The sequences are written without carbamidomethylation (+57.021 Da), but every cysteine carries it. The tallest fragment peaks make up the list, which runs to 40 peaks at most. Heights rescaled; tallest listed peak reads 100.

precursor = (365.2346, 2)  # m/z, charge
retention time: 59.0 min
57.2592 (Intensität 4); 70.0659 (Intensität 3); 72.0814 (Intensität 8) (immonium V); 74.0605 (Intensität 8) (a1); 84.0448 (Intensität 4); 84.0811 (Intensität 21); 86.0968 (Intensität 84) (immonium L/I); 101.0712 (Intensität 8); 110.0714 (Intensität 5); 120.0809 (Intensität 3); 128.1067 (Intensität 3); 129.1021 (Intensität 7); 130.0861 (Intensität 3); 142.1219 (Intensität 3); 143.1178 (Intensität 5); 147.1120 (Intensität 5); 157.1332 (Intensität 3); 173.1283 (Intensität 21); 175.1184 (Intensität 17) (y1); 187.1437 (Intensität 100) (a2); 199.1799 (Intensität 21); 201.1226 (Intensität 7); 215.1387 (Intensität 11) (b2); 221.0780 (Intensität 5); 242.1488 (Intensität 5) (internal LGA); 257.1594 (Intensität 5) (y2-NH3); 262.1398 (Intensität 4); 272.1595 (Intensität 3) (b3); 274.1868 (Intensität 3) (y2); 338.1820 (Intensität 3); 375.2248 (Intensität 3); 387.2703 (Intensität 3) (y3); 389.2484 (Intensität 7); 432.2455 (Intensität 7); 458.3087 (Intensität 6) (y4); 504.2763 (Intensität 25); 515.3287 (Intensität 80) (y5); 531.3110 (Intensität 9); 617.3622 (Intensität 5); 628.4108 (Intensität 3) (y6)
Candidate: TLGAIVR
Certainty: very strong
Lower-ranked matches: none found
Elemental formula: C32H60N10O9
Precursor error: +0.2 ppm
Matched intensity: 63%
Cleavages seen: 6 of 6
Protein's organism: Mus musculus

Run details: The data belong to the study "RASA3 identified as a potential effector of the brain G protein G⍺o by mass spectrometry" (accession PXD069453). The sample under study is from Mus musculus. Experimental condition: material: whole brain lysate immunoprecipitate; treatment: control IgG IP; extract: gel plug in-gel tryptic digest. Digestion was done with trypsin. Peptides were fragmented with HCD and the spectra were recorded on Q Exactive Plus.